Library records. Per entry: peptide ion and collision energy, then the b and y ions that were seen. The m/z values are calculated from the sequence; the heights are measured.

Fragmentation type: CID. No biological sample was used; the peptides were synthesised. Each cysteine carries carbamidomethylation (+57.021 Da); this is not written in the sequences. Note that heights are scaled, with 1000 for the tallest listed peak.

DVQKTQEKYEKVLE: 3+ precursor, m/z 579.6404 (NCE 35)
mz 215.1026; relInt 130; ion b2
mz 261.1445; relInt 170; ion y2
mz 343.1612; relInt 80; ion b3
mz 360.2129; relInt 20; ion y3
mz 390.7105; relInt 50; ion y6^2+
mz 454.7580; relInt 160; ion y7^2+
mz 471.2562; relInt 50; ion b4
mz 479.2536; relInt 20; ion b8^2+
mz 488.3079; relInt 110; ion y4
mz 519.2793; relInt 70; ion y8^2+
mz 560.7853; relInt 90; ion b9^2+
mz 572.3038; relInt 10; ion b5
mz 583.3086; relInt 20; ion y9^2+
mz 617.3505; relInt 170; ion y5
mz 625.3066; relInt 170; ion b10^2+
mz 633.8325; relInt 360; ion y10^2+
mz 689.3541; relInt 410; ion b11^2+
mz 697.8799; relInt 860; ion y11^2+
mz 700.3624; relInt 60; ion b6
mz 738.8883; relInt 620; ion b12^2+
mz 761.9092; relInt 1000; ion y12^2+
mz 780.4138; relInt 420; ion y6
mz 795.4303; relInt 740; ion b13^2+
mz 811.4434; relInt 40; ion y13^2+
mz 829.4050; relInt 130; ion b7
mz 908.5088; relInt 70; ion y7
mz 957.5000; relInt 50; ion b8
mz 1037.5514; relInt 30; ion y8
mz 1120.5634; relInt 20; ion b9
mz 1249.6060; relInt 10; ion b10
mz 1266.6576; relInt 20; ion y10

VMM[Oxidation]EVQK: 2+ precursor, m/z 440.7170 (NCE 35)
mz 147.1128; relInt 40; ion y1
mz 231.1162; relInt 150; ion b2
mz 275.1714; relInt 30; ion y2
mz 325.6625; relInt 30; ion y5^2+
mz 374.2398; relInt 30; ion y3
mz 378.1516; relInt 50; ion b3
mz 391.1828; relInt 230; ion y6^2+
mz 503.2824; relInt 130; ion y4
mz 507.1942; relInt 30; ion b4
mz 606.2626; relInt 60; ion b5
mz 650.3178; relInt 1000; ion y5
mz 734.3212; relInt 100; ion b6
mz 781.3583; relInt 170; ion y6

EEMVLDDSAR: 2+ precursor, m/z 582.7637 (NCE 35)
mz 246.1561; relInt 20; ion y2
mz 259.0925; relInt 30; ion b2
mz 333.1881; relInt 50; ion y3
mz 390.1329; relInt 50; ion b3
mz 448.2150; relInt 120; ion y4
mz 453.7211; relInt 70; ion y8^2+
mz 489.2014; relInt 90; ion b4
mz 518.2424; relInt 20; ion y9^2+
mz 563.2420; relInt 470; ion y5
mz 602.2854; relInt 40; ion b5
mz 676.3260; relInt 1000; ion y6
mz 717.3124; relInt 20; ion b6
mz 775.3945; relInt 140; ion y7
mz 832.3393; relInt 10; ion b7
mz 906.4349; relInt 100; ion y8

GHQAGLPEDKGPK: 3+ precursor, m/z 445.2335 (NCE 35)
mz 195.0876; relInt 170; ion b2
mz 215.1446; relInt 90; ion y4^2+
mz 226.1060; relInt 10; ion b5^2+
mz 272.6581; relInt 50; ion y5^2+
mz 282.6481; relInt 30; ion b6^2+
mz 301.1870; relInt 50; ion y3
mz 323.1462; relInt 60; ion b3
mz 331.1745; relInt 20; ion b7^2+
mz 385.7058; relInt 1000; ion y7^2+
mz 394.1833; relInt 20; ion b4
mz 429.2820; relInt 60; ion y4
mz 451.2048; relInt 100; ion b5
mz 453.2092; relInt 10; ion b9^2+
mz 470.7585; relInt 30; ion y9^2+
mz 506.2771; relInt 150; ion y10^2+
mz 544.3090; relInt 70; ion y5
mz 545.7675; relInt 30; ion b11^2+
mz 564.2889; relInt 570; ion b6
mz 570.3064; relInt 350; ion y11^2+
mz 673.3515; relInt 70; ion y6
mz 770.4043; relInt 290; ion y7
mz 790.3842; relInt 20; ion b8
mz 905.4112; relInt 40; ion b9

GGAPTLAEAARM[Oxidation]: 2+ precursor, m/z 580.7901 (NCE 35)
mz 166.0532; relInt 20; ion y1
mz 322.1544; relInt 100; ion y2
mz 384.1878; relInt 20; ion b5
mz 393.1915; relInt 110; ion y3
mz 439.7237; relInt 10; ion y8^2+
mz 464.2286; relInt 140; ion y4
mz 488.2500; relInt 1000; ion y9^2+
mz 497.2718; relInt 180; ion b6
mz 498.2671; relInt 90; ion b11^2+
mz 523.7686; relInt 160; ion y10^2+
mz 552.2793; relInt 90; ion y11^2+
mz 568.3090; relInt 100; ion b7
mz 593.2712; relInt 170; ion y5
mz 664.3083; relInt 300; ion y6
mz 697.3515; relInt 80; ion b8
mz 768.3887; relInt 70; ion b9
mz 777.3923; relInt 70; ion y7
mz 839.4258; relInt 90; ion b10
mz 878.4400; relInt 30; ion y8
mz 975.4928; relInt 40; ion y9
mz 995.5269; relInt 200; ion b11

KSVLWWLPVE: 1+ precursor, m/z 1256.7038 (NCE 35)
mz 428.2867; relInt 10; ion b4
mz 614.3661; relInt 70; ion b5
mz 800.4454; relInt 150; ion b6
mz 913.5294; relInt 1000; ion b7
mz 1010.5822; relInt 30; ion b8
mz 1109.6506; relInt 170; ion b9

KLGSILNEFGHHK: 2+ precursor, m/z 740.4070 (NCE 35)
mz 242.1863; relInt 10; ion b2
mz 284.1717; relInt 70; ion y2
mz 299.2078; relInt 20; ion b3
mz 386.2398; relInt 30; ion b4
mz 421.2306; relInt 50; ion y3
mz 428.2504; relInt 30; ion b8^2+
mz 478.2521; relInt 80; ion y4
mz 491.2487; relInt 10; ion y8^2+
mz 499.3239; relInt 120; ion b5
mz 501.7846; relInt 20; ion b9^2+
mz 530.2953; relInt 20; ion b10^2+
mz 547.7907; relInt 20; ion y9^2+
mz 591.3067; relInt 40; ion y10^2+
mz 598.8248; relInt 120; ion b11^2+
mz 612.4079; relInt 280; ion b6
mz 619.8174; relInt 290; ion y11^2+
mz 625.3205; relInt 220; ion y5
mz 667.3542; relInt 820; ion b12^2+
mz 676.3595; relInt 1000; ion y12^2+
mz 726.4509; relInt 130; ion b7
mz 754.3631; relInt 50; ion y6
mz 855.4935; relInt 150; ion b8
mz 868.4060; relInt 200; ion y7
mz 981.4901; relInt 260; ion y8
mz 1002.5618; relInt 80; ion b9
mz 1059.5834; relInt 90; ion b10
mz 1094.5741; relInt 100; ion y9
mz 1181.6062; relInt 40; ion y10
mz 1196.6422; relInt 380; ion b11
mz 1238.6277; relInt 140; ion y11
mz 1333.7012; relInt 60; ion b12
mz 1351.7117; relInt 60; ion y12

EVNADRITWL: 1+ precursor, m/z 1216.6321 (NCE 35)
mz 529.2253; relInt 20; ion b5
mz 685.3264; relInt 180; ion b6
mz 688.4141; relInt 1000; ion y5
mz 798.4105; relInt 50; ion b7
mz 803.4410; relInt 40; ion y6
mz 874.4781; relInt 70; ion y7
mz 899.4581; relInt 60; ion b8
mz 988.5211; relInt 50; ion y8
mz 1085.5375; relInt 440; ion b9
mz 1087.5895; relInt 650; ion y9

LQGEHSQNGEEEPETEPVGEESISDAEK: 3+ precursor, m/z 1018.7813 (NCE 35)
mz 347.1925; relInt 30; ion y3
mz 439.7087; relInt 20; ion y8^2+
mz 549.2515; relInt 100; ion y5
mz 605.2602; relInt 10; ion b11^2+
mz 630.8013; relInt 350; ion y12^2+
mz 652.3049; relInt 30; ion b6
mz 662.3356; relInt 40; ion y6
mz 669.7815; relInt 100; ion b12^2+
mz 695.3226; relInt 30; ion y13^2+
mz 718.3079; relInt 30; ion b13^2+
mz 745.8465; relInt 30; ion y14^2+
mz 749.3676; relInt 90; ion y7
mz 780.3635; relInt 20; ion b7
mz 782.8292; relInt 130; ion b14^2+
mz 810.3678; relInt 10; ion y15^2+
mz 833.3530; relInt 160; ion b15^2+
mz 858.8942; relInt 910; ion y16^2+
mz 878.4102; relInt 100; ion y8
mz 894.4064; relInt 40; ion b8
mz 897.8743; relInt 690; ion b16^2+
mz 923.4155; relInt 70; ion y17^2+
mz 946.4007; relInt 40; ion b17^2+
mz 951.4279; relInt 30; ion b9
mz 987.9368; relInt 50; ion y18^2+
mz 995.9349; relInt 250; ion b18^2+
mz 1007.4528; relInt 90; ion y9
mz 1052.4580; relInt 10; ion y19^2+
mz 1064.4742; relInt 310; ion y10
mz 1080.4705; relInt 90; ion b10
mz 1088.9669; relInt 80; ion b20^2+
mz 1137.9902; relInt 10; ion y21^2+
mz 1153.4882; relInt 90; ion b21^2+
mz 1163.5426; relInt 50; ion y11
mz 1197.0043; relInt 30; ion b22^2+
mz 1209.5131; relInt 110; ion b11
mz 1245.5355; relInt 40; ion y23^2+
mz 1253.5463; relInt 100; ion b23^2+
mz 1260.5955; relInt 1000; ion y12
mz 1297.0623; relInt 20; ion b24^2+
mz 1314.0649; relInt 10; ion y24^2+
mz 1338.5557; relInt 560; ion b12
mz 1354.5757; relInt 50; ion b25^2+
mz 1389.6379; relInt 130; ion y13
mz 1407.0970; relInt 60; ion y26^2+
mz 1435.6084; relInt 20; ion b13
mz 1454.6156; relInt 50; ion b27^2+
mz 1490.6857; relInt 80; ion y14
mz 1564.6510; relInt 40; ion b14
mz 1619.7283; relInt 10; ion y15
mz 1665.6987; relInt 20; ion b15
mz 1716.7810; relInt 90; ion y16
mz 1794.7413; relInt 100; ion b16

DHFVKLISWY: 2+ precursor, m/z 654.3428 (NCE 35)
mz 253.0931; relInt 480; ion b2
mz 368.1605; relInt 170; ion y2
mz 400.1616; relInt 440; ion b3
mz 427.2502; relInt 40; ion b7^2+
mz 455.1925; relInt 220; ion y3
mz 470.7662; relInt 50; ion b8^2+
mz 499.2299; relInt 330; ion b4
mz 528.2999; relInt 10; ion y8^2+
mz 563.8058; relInt 1000; ion b9^2+
mz 568.2766; relInt 70; ion y4
mz 596.8293; relInt 550; ion y9^2+
mz 627.3250; relInt 110; ion b5
mz 681.3607; relInt 60; ion y5
mz 740.4090; relInt 170; ion b6
mz 809.4556; relInt 340; ion y6
mz 853.4930; relInt 930; ion b7
mz 908.5240; relInt 480; ion y7
mz 940.5251; relInt 330; ion b8
mz 1055.5924; relInt 860; ion y8
mz 1126.6044; relInt 100; ion b9

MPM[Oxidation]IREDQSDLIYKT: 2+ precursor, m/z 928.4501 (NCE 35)
mz 411.2238; relInt 178; ion y3
mz 524.3079; relInt 67; ion y4
mz 610.2578; relInt 156; ion b10^2+
mz 637.3920; relInt 267; ion y5
mz 645.3211; relInt 44; ion b5
mz 666.7997; relInt 178; ion b11^2+
mz 723.3418; relInt 222; ion b12^2+
mz 752.4189; relInt 44; ion y6
mz 774.3637; relInt 44; ion b6
mz 804.8735; relInt 178; ion b13^2+
mz 814.4034; relInt 156; ion y13^2+
mz 839.4509; relInt 67; ion y7
mz 862.9298; relInt 44; ion y14^2+
mz 868.9210; relInt 311; ion b14^2+
mz 889.3906; relInt 422; ion b7
mz 967.5095; relInt 200; ion y8
mz 1017.4492; relInt 67; ion b8
mz 1082.5364; relInt 22; ion y9
mz 1104.4812; relInt 67; ion b9
mz 1219.5082; relInt 444; ion b10
mz 1332.5923; relInt 267; ion b11
mz 1445.6763; relInt 1000; ion b12
mz 1608.7396; relInt 400; ion b13